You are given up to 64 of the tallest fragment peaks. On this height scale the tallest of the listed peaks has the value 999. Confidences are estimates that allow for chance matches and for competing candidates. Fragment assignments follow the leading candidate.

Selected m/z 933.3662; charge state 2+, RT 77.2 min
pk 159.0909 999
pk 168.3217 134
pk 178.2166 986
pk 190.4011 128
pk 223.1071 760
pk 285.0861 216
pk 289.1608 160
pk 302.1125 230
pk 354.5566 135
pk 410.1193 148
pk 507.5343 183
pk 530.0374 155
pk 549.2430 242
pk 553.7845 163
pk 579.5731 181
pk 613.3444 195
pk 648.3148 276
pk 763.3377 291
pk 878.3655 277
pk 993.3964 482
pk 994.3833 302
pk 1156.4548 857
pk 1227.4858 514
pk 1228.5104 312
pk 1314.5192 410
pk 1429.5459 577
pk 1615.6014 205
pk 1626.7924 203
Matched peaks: 289.16 y2 +NR, 549.24 y4 +ME, 648.31 y5 +V, 763.34 y6 +D, 878.37 y7 +D, 993.40 y8 +D, 1156.45 y9 +Y, 1227.49 y10 +A, 1314.52 y11 +S, 1429.55 y12 +D, 223.11 a2, 302.11 WD internal, 159.09 imm(W)
Best hit: SYWDSAYDDDVMENR, 0.99
Molecular formula: C79H108N20O31S
Calculated monoisotopic mass: 1864.7210 Da
Explained intensity: 62%
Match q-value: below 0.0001
Organism: Homo sapiens
Observed mass: 1864.718 Da
Order not fixed by the main ion series: S1-W3, M12-E13, N14-R15

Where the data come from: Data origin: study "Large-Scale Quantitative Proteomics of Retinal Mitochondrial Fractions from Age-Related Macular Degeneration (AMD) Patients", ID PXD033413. Derived from Homo sapiens. Recorded for this sample: material: retinal pigment epithelium, organelle-enriched fraction; clinical group: no AMD (Minnesota Grading System stage 1). Protein cleavage by trypsin. Run on Orbitrap Fusion Lumos.